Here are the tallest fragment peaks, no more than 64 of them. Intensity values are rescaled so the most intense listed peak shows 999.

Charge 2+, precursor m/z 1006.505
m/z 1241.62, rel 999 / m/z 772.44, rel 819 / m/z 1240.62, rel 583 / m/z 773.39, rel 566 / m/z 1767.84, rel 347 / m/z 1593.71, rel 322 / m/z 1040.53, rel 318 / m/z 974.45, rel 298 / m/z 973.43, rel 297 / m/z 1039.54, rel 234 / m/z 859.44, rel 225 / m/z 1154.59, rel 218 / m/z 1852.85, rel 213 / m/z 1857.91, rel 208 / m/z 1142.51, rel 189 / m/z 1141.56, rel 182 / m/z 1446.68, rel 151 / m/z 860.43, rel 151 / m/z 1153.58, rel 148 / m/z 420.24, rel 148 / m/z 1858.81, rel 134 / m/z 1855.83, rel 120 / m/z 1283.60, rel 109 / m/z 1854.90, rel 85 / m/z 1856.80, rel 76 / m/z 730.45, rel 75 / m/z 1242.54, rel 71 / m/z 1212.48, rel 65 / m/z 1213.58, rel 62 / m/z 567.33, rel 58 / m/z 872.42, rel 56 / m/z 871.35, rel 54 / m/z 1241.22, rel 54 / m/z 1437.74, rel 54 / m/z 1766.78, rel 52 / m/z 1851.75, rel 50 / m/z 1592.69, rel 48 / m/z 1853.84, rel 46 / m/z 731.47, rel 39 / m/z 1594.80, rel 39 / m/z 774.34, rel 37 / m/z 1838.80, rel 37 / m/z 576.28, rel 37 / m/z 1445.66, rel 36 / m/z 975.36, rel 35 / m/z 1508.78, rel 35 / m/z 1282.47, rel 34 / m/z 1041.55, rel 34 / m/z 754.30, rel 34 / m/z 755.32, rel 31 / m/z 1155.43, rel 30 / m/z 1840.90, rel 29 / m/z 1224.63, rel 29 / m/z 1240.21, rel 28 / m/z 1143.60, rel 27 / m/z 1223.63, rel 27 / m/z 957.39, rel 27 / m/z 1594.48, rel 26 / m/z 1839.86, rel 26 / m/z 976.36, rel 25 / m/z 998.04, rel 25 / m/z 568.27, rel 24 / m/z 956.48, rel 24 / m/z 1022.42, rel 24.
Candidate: (+304.21)-DFYENPAVPVASGDAR [secure, 99%]
Modified residues: a TMTpro tag on the N-terminus
Intensity explained: 38%
Protein: SAM-dependent methyltransferase (KY5_2494, A0A291Q7D4)
Species: Streptomyces formicae
Measured neutral mass: 2010.995 Da
Ion assignments:
m/z 1241.62, rel 999, id ? / m/z 772.44, rel 819, id y8 / m/z 1240.62, rel 583, id b8 / m/z 773.39, rel 566, id ? / m/z 1767.84, rel 347, id ? / m/z 1593.71, rel 322, id ? / m/z 1040.53, rel 318, id ? / m/z 974.45, rel 298, id ? / m/z 973.43, rel 297, id b5 / m/z 1039.54, rel 234, id y11 / m/z 859.44, rel 225, id b4 / m/z 1154.59, rel 218, id ? / m/z 1852.85, rel 213, id ? / m/z 1857.91, rel 208, id ? / m/z 1142.51, rel 189, id ? / m/z 1141.56, rel 182, id b7 / m/z 1446.68, rel 151, id ? / m/z 860.43, rel 151, id b4 iso1 / m/z 1153.58, rel 148, id y12 / m/z 420.24, rel 148, id b1 / m/z 1858.81, rel 134, id ? / m/z 1855.83, rel 120, id ? / m/z 1283.60, rel 109, id ? / m/z 1854.90, rel 85, id ? / m/z 1856.80, rel 76, id ? / m/z 730.45, rel 75, id b3 / m/z 1242.54, rel 71, id ? / m/z 1212.48, rel 65, id ? / m/z 1213.58, rel 62, id ? / m/z 567.33, rel 58, id b2 / m/z 872.42, rel 56, id ? / m/z 871.35, rel 54, id y9 / m/z 1241.22, rel 54, id ? / m/z 1437.74, rel 54, id ? / m/z 1766.78, rel 52, id b14 / m/z 1851.75, rel 50, id ? / m/z 1592.69, rel 48, id y15 / m/z 1853.84, rel 46, id ? / m/z 731.47, rel 39, id b3 iso1 / m/z 1594.80, rel 39, id b12 / m/z 774.34, rel 37, id ? / m/z 1838.80, rel 37, id ? / m/z 576.28, rel 37, id y6 / m/z 1445.66, rel 36, id y14 / m/z 975.36, rel 35, id ? / m/z 1508.78, rel 35, id ? / m/z 1282.47, rel 34, id ? / m/z 1041.55, rel 34, id ? / m/z 754.30, rel 34, id y8-H2O / m/z 755.32, rel 31, id ? / m/z 1155.43, rel 30, id ? / m/z 1840.90, rel 29, id ? / m/z 1224.63, rel 29, id ? / m/z 1240.21, rel 28, id ? / m/z 1143.60, rel 27, id ? / m/z 1223.63, rel 27, id b8-NH3 / m/z 957.39, rel 27, id ? / m/z 1594.48, rel 26, id ? / m/z 1839.86, rel 26, id ? / m/z 976.36, rel 25, id ? / m/z 998.04, rel 25, id ? / m/z 568.27, rel 24, id b2 iso1 / m/z 956.48, rel 24, id b5-NH3 / m/z 1022.42, rel 24, id ?.

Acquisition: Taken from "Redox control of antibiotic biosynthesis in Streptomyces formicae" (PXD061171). The sample was sourced from Streptomyces formicae. Sample details: material: whole-cell biomass; medium: SFM agar; time: 5 days growth. Proteolytic enzyme: trypsin. Instrument and fragmentation method: Orbitrap Eclipse, CID. The fragment scans are low resolution (about ±0.5 m/z).